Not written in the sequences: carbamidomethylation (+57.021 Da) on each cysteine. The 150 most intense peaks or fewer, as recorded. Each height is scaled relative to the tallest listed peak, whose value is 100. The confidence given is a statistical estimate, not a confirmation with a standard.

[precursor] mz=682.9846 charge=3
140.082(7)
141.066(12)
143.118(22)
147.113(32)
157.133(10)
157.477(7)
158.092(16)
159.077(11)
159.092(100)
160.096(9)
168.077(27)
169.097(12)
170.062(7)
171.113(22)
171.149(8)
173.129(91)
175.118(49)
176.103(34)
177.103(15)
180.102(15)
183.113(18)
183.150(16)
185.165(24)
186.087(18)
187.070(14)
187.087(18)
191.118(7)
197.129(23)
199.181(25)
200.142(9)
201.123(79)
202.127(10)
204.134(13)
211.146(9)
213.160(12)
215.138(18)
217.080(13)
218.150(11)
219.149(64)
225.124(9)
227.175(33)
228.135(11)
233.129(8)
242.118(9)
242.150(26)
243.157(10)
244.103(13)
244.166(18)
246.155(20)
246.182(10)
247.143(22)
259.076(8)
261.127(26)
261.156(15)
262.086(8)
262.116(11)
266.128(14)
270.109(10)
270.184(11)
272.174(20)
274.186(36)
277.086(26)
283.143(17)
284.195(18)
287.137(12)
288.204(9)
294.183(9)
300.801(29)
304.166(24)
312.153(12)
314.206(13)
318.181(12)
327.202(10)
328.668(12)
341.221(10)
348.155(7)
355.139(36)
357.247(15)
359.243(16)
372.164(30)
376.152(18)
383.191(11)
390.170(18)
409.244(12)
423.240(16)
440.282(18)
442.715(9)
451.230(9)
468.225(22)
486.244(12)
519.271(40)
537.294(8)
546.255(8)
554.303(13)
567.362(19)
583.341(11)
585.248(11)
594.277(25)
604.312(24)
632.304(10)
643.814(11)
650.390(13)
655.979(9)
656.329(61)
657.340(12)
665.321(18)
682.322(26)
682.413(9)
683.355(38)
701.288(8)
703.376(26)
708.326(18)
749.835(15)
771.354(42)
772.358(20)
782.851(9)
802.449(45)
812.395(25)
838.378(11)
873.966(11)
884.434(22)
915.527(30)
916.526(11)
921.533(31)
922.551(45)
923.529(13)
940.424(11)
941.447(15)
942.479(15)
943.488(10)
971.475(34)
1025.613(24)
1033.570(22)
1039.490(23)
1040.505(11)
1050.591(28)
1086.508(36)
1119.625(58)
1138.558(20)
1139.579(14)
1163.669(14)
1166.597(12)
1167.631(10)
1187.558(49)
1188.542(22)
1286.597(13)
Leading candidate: QGWLM[+15.9949]EVTDSLDHCIAR [99%]
Calculated monoisotopic mass: 2045.9299 Da
Error: +1.0 ppm
Share of listed intensity explained: 27%
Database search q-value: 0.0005
Protein: Urocanate hydratase (Uroc1, D3ZIC2)
Organism: Rattus norvegicus
Neutral mass: 2045.932 Da
Termini: one end was not made by the enzyme
Order not shown by the fragments: Q1-G2, L4-M5
Marked peaks: a2 = 158.092 | Imm-W = 159.092 | Imm-W M+1 = 160.096 | b2-H2O = 168.077 | y1 = 175.118 | b2 = 186.087 | y2 = 246.155 | y5(2+) = 328.668 | b3-NH3 = 355.139 | y3 = 359.243 | b3 = 372.164 | internal M[+15.9949]EV = 376.152 | internal LM[+15.9949]E = 390.170 | y7(2+) = 442.715 | b4-NH3 = 468.225 | y8(2+) = 486.244 | y4 = 519.271 | y10(2+) = 594.277 | y11(2+) = 643.814 | y5 = 656.329 | y12(2+) = 708.326 | y6 = 771.354 | y6 M+1 = 772.358 | y14(2+) = 838.378 | y7 = 884.434 | y8 = 971.475 | y9 = 1086.508 | y10 = 1187.558 | y11 = 1286.597

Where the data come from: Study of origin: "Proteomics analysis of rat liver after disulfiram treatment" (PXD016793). The sample was sourced from Rattus norvegicus. The sample: strain: Sprague-Dawley; material: liver; treatment: disulfiram; dose: 100 mg/kg body weight; medium: standard diet; time: 12 weeks. For digestion, trypsin was used. Fragmentation by HCD; spectra measured on Q Exactive.